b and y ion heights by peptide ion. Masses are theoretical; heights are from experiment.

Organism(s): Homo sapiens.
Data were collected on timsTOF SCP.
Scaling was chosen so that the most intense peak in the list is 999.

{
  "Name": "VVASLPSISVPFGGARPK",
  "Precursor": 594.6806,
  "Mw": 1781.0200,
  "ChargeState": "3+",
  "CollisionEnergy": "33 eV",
  "mzs": [270.181,471.304,585.347,656.872,732.415,829.468,953.567,1015.568],
  "intensities": [978,989,874,749,801,718,572,999],
  "ann": ["b3","y4","y6","y13²⁺","y7","y8","b10","y10"]
}

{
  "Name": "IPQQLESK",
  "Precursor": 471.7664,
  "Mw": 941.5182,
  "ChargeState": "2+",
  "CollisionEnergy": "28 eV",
  "mzs": [234.145,339.203,363.187,467.261,476.271,580.345,604.330,709.388,732.389,829.441],
  "intensities": [329,551,562,296,649,261,519,106,423,999],
  "ann": ["y2","b3","y3","b4","y4","b5","y5","b6","y6","y7"]
}

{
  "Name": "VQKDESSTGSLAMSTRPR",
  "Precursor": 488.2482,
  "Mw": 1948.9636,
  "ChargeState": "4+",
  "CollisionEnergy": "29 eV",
  "mzs": [409.719,471.256,538.287,588.811,616.353,632.327,774.363,797.878],
  "intensities": [646,454,481,999,251,123,326,470],
  "ann": ["y7²⁺","b4","y10²⁺","y11²⁺","y5","y12²⁺","b7","y15²⁺"]
}